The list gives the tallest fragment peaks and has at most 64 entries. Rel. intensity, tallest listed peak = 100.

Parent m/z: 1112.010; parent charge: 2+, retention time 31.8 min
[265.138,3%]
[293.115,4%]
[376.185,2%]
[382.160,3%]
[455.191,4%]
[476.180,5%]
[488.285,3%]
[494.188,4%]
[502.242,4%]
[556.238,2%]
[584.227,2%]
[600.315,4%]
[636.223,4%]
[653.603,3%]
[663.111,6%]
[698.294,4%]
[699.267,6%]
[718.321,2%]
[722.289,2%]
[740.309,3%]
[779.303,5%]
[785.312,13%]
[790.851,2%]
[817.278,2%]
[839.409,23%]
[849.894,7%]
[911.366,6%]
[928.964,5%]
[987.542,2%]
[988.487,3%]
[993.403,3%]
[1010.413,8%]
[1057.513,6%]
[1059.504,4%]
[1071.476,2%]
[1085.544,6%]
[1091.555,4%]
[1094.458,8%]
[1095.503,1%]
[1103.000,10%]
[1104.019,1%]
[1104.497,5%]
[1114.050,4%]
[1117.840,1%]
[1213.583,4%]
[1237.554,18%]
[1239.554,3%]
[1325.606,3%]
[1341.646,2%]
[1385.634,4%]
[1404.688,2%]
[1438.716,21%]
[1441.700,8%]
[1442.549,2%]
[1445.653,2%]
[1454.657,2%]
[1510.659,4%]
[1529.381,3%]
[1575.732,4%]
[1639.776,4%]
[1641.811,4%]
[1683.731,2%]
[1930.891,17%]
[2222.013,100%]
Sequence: [Carbamidomethyl]-AYYENSPQQVFSTEFEVK (0.40)
Annotated peaks: 839.409 -> y(7)+, 1085.544 -> y(9)+, 1213.583 -> y(10)+, 1341.646 -> y(11)+, 1438.716 -> y(12)+, 1639.776 -> y(14)+, 455.191 -> b(3)+, 584.227 -> b(4)+, 785.312 -> b(6)+, 1010.413 -> b(8)+, 1237.554 -> b(10)+, 993.403 -> b(8)-NH3+, 1683.731 -> b(14)-H2O+, 556.238 -> a(4)+, 1103.000 -> precursor-H2O++, 376.185 -> internal-FEV, 494.188 -> internal-YENS

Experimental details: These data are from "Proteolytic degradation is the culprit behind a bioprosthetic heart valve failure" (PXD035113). The analysed material came from Homo sapiens. Protease for the digest: trypsin. The spectra were recorded on maXis.